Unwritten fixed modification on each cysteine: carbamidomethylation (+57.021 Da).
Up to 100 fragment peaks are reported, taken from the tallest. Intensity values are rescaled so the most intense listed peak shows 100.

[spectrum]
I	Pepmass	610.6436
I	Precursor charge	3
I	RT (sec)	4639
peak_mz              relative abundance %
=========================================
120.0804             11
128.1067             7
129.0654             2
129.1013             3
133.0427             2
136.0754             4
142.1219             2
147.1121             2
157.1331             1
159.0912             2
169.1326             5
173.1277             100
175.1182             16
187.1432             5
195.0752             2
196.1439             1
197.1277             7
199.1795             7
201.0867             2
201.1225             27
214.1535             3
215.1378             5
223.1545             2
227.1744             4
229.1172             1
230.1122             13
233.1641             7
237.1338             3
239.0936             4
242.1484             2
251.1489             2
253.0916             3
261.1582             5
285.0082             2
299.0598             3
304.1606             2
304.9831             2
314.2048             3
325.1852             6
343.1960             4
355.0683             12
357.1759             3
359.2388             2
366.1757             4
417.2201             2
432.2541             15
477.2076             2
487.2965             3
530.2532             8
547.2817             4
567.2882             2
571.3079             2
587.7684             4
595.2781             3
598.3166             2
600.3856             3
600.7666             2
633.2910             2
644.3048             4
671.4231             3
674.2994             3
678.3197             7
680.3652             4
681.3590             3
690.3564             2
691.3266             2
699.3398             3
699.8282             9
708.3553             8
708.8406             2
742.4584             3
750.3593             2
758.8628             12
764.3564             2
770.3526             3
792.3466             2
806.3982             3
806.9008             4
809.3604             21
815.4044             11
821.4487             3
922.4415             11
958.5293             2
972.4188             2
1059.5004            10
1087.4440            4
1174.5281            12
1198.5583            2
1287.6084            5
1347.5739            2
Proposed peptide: SILTQIDHIMMDKER
Assignment confidence: firm
PTMs: none
Chemical formula: C77H132N22O25S2
Precursor error: -4.7 ppm
Explained intensity: 68%
Bond coverage: 12 of 14
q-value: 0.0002
From protein: Protein AATF (Aatf, Q9JKX4)
Location: 357-371
Species: Mus musculus
Matched peaks: 173.1277 -> a2 | 175.1182 -> y1 | 187.1432 -> int(LT-CO) | 197.1277 -> int(LT-H2O) | 199.1795 -> int(IL-CO) | 201.1225 -> b2 | 214.1535 -> int(QI-CO) | 215.1378 -> int(LT) | 223.1545 -> int(HI-CO) | 227.1744 -> int(IL) | 229.1172 -> int(ID) | 230.1122 -> int(TQ) | 242.1484 -> int(QI) | 251.1489 -> int(HI) | 253.0916 -> int(DH) | 304.1606 -> y2 | 314.2048 -> b3 | 325.1852 -> int(LTQ-H2O) | 343.1960 -> int(LTQ) | 357.1759 -> int(QID) | 366.1757 -> int(IDH) | 432.2541 -> y3 | 530.2532 -> y8++ | 547.2817 -> y4 | 587.7684 -> y9++ | 644.3048 -> y10++ | 678.3197 -> y5 | 691.3266 -> b12-NH3++ | 699.3398 -> y11-H2O++ | 758.8628 -> y12++ | 806.3982 -> y13-H2O++ | 806.9008 -> y13-H2O++ 13C | 809.3604 -> y6 | 815.4044 -> y13++ | 922.4415 -> y7 | 1059.5004 -> y8 | 1174.5281 -> y9 | 1287.6084 -> y10

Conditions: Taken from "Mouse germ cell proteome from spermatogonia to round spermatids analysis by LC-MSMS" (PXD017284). Origin (species): Mus musculus. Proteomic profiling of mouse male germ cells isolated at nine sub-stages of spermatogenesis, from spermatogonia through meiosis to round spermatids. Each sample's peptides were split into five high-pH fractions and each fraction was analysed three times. Sample conditions: material: male germ cells; fraction: fraction 3. Cleavage enzyme: trypsin. Instrument: Q Exactive HF; fragmentation: HCD.